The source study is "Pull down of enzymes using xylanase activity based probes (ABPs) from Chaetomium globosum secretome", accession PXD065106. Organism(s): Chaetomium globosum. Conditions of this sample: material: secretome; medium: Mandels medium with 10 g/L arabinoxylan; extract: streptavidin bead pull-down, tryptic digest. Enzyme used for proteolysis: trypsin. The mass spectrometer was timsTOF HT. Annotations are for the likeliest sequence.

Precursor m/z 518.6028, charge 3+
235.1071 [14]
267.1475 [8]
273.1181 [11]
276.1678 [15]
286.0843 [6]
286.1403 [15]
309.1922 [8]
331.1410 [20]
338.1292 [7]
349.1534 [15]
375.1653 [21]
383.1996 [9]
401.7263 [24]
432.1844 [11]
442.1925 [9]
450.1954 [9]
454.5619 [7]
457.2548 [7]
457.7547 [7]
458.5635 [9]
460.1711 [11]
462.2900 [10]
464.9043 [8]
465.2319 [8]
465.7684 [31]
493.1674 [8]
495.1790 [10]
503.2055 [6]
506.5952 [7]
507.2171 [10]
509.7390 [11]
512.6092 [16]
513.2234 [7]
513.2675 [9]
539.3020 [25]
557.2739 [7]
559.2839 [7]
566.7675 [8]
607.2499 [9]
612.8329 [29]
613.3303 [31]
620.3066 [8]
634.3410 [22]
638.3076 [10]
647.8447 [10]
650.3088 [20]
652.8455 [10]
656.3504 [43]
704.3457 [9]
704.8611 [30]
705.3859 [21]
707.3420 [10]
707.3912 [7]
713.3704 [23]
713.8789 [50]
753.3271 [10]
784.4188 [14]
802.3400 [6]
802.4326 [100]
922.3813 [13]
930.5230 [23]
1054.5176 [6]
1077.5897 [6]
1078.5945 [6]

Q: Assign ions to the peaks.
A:
- y4, 462.2900
- y6 +DG, 634.3410
- y7 +A, 705.3859
- y8 +P, 802.4326
- y8++, 401.7263
- y9 +K, 930.5230
- y9++, 465.7684
- y10 +F, 1077.5897
- y10++, 539.3020
- y11++ +F, 612.8329
- y12++ +S, 656.3504
- y13++ +N, 713.3704
- b14++, 704.3457
- y8-H2O, 784.4188
- y9-NH3++, 457.2548
- y12-NH3++, 647.8447
- y13-NH3++, 704.8611
- b6-NH3, 607.2499
- b10-NH3++, 509.7390
- prec-H2O+++, 512.6092
- SF internal, 235.1071
- ANS internal, 273.1181
- NSF-H2O internal, 331.1410
- NSF internal, 349.1534
- PADGT internal, 442.1925
- y9-NH3++ isotope, 457.7547
- y11++ isotope, 613.3303
- y10 isotope, 1078.5945

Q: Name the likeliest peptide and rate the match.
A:
- GANSFFKPADGTTLK (prob. 99%)

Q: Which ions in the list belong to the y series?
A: y4, y6, y7, y8, y9, y10, y11, y12 and y13.

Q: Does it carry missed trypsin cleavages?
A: Zero missed sites.

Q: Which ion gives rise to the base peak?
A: You are looking at y8 at m/z 802.4326, which corresponds to the last 8 residues (PADGTTLK), charge 1+.